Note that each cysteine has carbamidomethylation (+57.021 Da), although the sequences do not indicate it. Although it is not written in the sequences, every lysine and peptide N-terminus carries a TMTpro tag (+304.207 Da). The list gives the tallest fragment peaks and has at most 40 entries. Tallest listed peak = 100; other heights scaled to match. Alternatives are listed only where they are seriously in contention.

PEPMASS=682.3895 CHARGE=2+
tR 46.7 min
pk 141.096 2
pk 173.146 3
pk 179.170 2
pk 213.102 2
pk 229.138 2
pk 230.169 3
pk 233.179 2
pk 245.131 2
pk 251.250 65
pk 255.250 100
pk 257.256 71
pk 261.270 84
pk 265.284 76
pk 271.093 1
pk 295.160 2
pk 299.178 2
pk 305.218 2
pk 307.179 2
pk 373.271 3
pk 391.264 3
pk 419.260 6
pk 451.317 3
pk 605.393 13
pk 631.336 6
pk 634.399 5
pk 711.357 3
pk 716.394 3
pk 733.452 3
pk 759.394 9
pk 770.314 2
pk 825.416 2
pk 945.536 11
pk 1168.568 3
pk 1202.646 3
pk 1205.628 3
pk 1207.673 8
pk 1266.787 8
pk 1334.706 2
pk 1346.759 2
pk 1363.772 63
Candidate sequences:
  NPDQPGK [probable]
PTMs: only the fixed ones
Chemical formula: C47[13C]14H100N12[15N]4O18
Precursor error: -7.9 ppm
Share of listed intensity explained: 20%
Bonds covered: 4 of 6
Residues the ladder does not order: P2-D3, P5-G6
Fragment annotation:
parent: 1363.772
y(3): 605.393
y(6): 945.536
b(4): 759.394
b(3): 631.336
b(1): 419.260
y(1): 451.317
y(4): 733.452
a(1): 391.264

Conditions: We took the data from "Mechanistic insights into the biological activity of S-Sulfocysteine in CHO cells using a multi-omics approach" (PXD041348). Derived from Cricetulus griseus. The proteins were cleaved with trypsin. The instrument was timsTOF Pro.